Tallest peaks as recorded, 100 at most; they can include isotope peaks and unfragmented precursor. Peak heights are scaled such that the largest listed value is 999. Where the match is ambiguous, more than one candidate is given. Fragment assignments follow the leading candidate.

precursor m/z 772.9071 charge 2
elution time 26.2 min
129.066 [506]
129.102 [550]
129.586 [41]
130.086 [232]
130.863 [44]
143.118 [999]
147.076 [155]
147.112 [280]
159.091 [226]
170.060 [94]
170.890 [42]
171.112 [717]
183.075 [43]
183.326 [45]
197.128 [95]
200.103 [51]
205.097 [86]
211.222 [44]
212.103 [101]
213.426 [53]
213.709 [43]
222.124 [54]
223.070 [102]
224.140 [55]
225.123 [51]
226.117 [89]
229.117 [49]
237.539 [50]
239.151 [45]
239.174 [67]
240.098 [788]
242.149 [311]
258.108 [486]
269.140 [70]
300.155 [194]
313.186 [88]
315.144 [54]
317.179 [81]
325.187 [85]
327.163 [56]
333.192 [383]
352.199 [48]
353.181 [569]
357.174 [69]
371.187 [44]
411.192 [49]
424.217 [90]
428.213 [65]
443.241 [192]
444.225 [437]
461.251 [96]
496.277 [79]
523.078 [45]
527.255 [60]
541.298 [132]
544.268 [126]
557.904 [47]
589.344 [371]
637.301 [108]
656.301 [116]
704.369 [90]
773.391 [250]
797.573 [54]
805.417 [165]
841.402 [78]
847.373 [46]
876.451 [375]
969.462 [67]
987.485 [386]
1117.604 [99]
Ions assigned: y1-H2O = 129.102, y1-NH3 = 130.086, a2 = 143.118, y1 = 147.112, W immonium = 159.091, b2 = 171.112, int QA = 200.103, int VE = 229.117, int EQ-H2O = 240.098, int QL = 242.149, int EQ = 258.108, b3 = 300.155, int LQA = 313.186, int QW = 315.144, y2 = 333.192, int VEQ = 357.174, b4 = 428.213, y3-H2O = 443.241, y3-NH3 = 444.225, y3 = 461.251, b5 = 541.298, y4 = 589.344, y5 = 704.369, y6 = 805.417, y7 = 876.451, y8-NH3 = 987.485, y9 = 1117.604
Plausible peptides:
- AVEQLQATDKQWK (secure)
PTMs: none
Chemical formula: C68H109N19O22
Monoisotopic mass: 1543.7995 Da
Error: +0.1 ppm
Share of listed intensity explained: 66%
Taxon: Priestia megaterium

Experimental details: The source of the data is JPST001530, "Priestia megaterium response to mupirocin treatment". The sample was sourced from Priestia megaterium NBRC 15308 = ATCC 14581. Recorded for this sample: strain: NBRC 15308 (ATCC 14581). Protein cleavage by trypsin. Spectra from Q Exactive.